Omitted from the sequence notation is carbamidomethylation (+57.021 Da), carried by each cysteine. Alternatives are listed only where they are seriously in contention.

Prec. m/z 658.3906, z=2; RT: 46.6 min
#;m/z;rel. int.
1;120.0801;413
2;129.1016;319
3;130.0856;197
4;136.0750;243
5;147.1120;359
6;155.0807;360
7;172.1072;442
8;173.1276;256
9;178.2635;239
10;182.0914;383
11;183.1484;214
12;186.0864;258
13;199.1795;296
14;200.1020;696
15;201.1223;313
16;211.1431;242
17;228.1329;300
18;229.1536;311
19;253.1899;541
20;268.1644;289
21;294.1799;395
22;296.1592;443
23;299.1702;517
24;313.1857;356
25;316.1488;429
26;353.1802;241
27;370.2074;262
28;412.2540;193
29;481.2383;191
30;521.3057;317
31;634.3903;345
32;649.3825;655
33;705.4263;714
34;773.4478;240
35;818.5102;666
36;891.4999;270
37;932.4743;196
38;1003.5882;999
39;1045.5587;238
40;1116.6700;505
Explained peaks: [(147.1120, "y1+"), (294.1799, "y2+"), (521.3057, "y4+"), (634.3903, "y5+"), (705.4263, "y6+"), (818.5102, "y7+"), (1003.5882, "y9+"), (1116.6700, "y10+"), (200.1020, "b2+"), (313.1857, "b3+"), (370.2074, "b4+"), (129.1016, "y1-H2O+"), (130.0856, "y1-NH3+"), (182.0914, "b2-H2O+"), (296.1592, "b3-NH3+"), (353.1802, "b4-NH3+"), (481.2383, "b5-NH3+"), (891.4999, "b9-H2O+"), (172.1072, "a2+"), (649.3825, "prec-H2O++"), (186.0864, "internal GQ"), (228.1329, "internal LN"), (299.1702, "internal IGQ"), (412.2540, "internal IGQL"), (120.0801, "Imm-F")]
Peptide call: QAIGQLALNLFK
Probability correct: 99%
Modified residues: none
Elemental formula: C61H102N16O16
Theoretical neutral mass: 1314.7660 Da
Explained intensity: 70%
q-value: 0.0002

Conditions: Proteins were digested with trypsin. MS/MS on Orbitrap Fusion Lumos, fragmentation by HCD.